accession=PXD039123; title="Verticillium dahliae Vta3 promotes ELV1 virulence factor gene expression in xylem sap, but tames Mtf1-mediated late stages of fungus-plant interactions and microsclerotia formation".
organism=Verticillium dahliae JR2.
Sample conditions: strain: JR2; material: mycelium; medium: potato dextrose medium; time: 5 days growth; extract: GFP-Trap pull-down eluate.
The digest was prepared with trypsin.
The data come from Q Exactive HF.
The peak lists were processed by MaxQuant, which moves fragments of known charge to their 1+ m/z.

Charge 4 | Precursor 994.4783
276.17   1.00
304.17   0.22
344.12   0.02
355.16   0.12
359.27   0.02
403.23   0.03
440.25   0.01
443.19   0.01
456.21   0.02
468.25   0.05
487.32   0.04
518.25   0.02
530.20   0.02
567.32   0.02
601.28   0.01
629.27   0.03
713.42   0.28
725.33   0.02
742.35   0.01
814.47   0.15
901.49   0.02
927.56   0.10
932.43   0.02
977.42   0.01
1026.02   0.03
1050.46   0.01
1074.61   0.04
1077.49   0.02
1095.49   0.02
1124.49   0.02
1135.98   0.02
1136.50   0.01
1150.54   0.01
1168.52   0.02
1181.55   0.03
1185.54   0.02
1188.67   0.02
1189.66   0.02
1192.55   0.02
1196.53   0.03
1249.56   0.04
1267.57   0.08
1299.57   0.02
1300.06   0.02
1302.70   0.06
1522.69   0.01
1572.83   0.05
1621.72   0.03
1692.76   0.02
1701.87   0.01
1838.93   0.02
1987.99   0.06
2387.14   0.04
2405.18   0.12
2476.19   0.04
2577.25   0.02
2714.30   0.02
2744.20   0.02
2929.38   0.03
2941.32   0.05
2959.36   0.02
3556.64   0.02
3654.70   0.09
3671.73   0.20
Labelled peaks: a2+ = 276.17, b2+ = 304.17, int(DNN) = 344.12, int(PQE) = 355.16, y3+ = 359.27, b3+ = 403.23, int(VDNN) = 443.19, int(TPEQ) = 456.21, int(PEQI) = 468.25, y4+ = 487.32, b4+ = 518.25, int(DNNW) = 530.20, int(PEQIV) = 567.32, y6+ = 713.42, y7+ = 814.47, y8+ = 927.56, b7+ = 932.43, y18++ = 1026.02, y9+ = 1074.61, y10+ = 1188.67, y11+ = 1302.70, y14+ = 1572.83, y15+ = 1701.87, y16+ = 1838.93, y21-H2O+ = 2387.14, y21+ = 2405.18, y22+ = 2476.19, y23+ = 2577.25, y24+ = 2714.30, y32-NH3+ = 3654.70, y32+ = 3671.73
Ranked matches:
- (cam)-FVVDNNWITDHTAPQEPDHEGNVNNFLTPEQIVK | more likely than not, 75%
- something unlisted | less likely, 25%
Observed mass: 3973.884 Da